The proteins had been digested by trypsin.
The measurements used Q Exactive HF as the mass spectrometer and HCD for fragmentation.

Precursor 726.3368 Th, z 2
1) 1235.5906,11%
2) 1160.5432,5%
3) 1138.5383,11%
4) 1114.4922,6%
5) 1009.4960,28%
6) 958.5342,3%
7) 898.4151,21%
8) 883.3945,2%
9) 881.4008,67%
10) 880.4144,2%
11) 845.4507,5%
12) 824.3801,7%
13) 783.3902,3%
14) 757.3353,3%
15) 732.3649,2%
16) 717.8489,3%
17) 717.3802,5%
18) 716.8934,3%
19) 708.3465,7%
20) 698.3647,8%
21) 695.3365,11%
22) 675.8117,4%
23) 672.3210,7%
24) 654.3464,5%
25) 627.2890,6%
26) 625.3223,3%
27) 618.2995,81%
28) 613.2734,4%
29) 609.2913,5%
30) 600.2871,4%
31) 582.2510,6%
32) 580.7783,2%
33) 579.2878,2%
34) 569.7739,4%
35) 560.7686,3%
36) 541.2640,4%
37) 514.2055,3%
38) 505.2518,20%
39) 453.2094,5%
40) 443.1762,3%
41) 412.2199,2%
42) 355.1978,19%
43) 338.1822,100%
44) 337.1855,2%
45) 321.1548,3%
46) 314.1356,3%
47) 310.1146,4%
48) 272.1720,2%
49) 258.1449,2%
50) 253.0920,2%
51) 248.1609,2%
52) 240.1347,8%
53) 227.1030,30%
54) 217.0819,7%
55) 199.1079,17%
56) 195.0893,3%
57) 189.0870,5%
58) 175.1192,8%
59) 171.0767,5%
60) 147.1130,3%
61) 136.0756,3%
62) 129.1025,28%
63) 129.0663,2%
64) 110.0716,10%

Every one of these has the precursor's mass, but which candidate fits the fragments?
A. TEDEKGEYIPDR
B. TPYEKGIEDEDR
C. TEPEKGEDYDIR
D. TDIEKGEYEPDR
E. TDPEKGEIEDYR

Option E. How many b and y ions does each candidate match? 2 for A, 4 for B, 2 for C, 5 for D and 19 for E.

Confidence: very high, 99%
Matched peaks:
* 338.18 = y2
* 618.30 = y10++
* 881.40 = y7
* 227.10 = internal PE
* 1009.50 = y8
* 505.25 = y8++
* 355.20 = internal PEK
* 199.11 = internal PE-CO
* 1235.59 = y10
* 695.34 = y5
* 1138.54 = y9
* 175.12 = y1
* 240.13 = internal EK-H2O
* 824.38 = y6
* 217.08 = b2
* 1114.49 = b10
* 582.25 = y4
* 453.21 = y3
* 189.09 = a2
* 609.29 = y10-H2O++
* 654.35 = internal PEKGEI
* 675.81 = y11++
* 541.26 = internal PEKGE
* 569.77 = y9++
* 443.18 = b4
* 136.08 = Y immonium
* 560.77 = y9-H2O++
* 314.14 = b3
* 757.34 = b7
* 321.15 = y2-NH3
* 258.14 = internal EK
* 412.22 = internal PEKG
* 337.19 = internal PEK-H2O